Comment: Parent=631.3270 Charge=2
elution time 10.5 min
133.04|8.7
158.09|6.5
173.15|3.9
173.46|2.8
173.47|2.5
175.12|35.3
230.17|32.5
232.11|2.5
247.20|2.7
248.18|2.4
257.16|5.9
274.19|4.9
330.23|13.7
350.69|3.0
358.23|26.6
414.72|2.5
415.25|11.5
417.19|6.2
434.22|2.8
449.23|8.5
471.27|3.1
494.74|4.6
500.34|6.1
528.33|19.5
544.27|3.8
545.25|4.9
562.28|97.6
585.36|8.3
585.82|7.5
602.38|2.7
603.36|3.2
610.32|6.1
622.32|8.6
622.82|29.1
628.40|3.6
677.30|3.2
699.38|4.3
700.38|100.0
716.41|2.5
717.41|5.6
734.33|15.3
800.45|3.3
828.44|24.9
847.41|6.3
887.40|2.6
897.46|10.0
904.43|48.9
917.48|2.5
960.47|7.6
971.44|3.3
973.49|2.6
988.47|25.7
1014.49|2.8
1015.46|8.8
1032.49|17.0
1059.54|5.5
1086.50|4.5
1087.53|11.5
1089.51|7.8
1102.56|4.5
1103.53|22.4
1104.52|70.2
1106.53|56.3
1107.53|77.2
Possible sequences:
1. [TMT6plex]-QGLGDQC[Carbamidomethyl]VR, firm, 99%
Modifications: a TMT 6/10/11-plex tag on the N-terminus and carbamidomethylation on C7; Error: -4.2 ppm; Backbone bonds with an ion: 8 of 8; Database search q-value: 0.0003; Neutral mass: 1260.639 Da; Residues the ladder does not order: none
Fragment ions:
| m/z | ion |
|---|---|
| 700.38 | b5+ |
| 562.28 | y4+ |
| 904.43 | y8+ |
| 175.12 | y1+ |
| 230.17 | tag ion |
| 622.82 | p-NH3++ |
| 358.23 | b1+ |
| 988.47 | b7+ |
| 828.44 | b6+ |
| 528.33 | b3+ |
| 734.33 | y6+ |
| 330.23 | a1+ |
| 1087.53 | b8+ |
| 415.25 | b2+ |
| 133.04 | imm. C(cam) |
| 622.32 | p-H2O++ |
| 585.36 | b4+ |
| 960.47 | a7+ |
| 158.09 | y1-NH3+ |
| 847.41 | y7+ |
| 417.19 | y3-NH3+ |
| 500.34 | a3+ |
| 257.16 | y2-NH3+ |
| 1059.54 | a8+ |
| 545.25 | y4-NH3+ |
| 274.19 | y2+ |
| 544.27 | y4-H2O+ |
| 971.44 | b7-NH3+ |
| 800.45 | a6+ |
| 677.30 | y5+ |
| 434.22 | y3+ |
| 887.40 | y8-NH3+ |

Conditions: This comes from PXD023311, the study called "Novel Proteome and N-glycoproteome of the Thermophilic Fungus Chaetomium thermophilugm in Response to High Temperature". Source species: Thermochaetoides thermophila. Conditions of this sample: strain: CGMCC 3.17990; material: mycelium; medium: CCM medium; time: 3 days growth; temperature: 30, 50 and 55 °C mixed in one TMT set; fraction: 13. Proteins were proteolysed with trypsin. Note that the data were acquired on Q Exactive Plus with HCD fragmentation.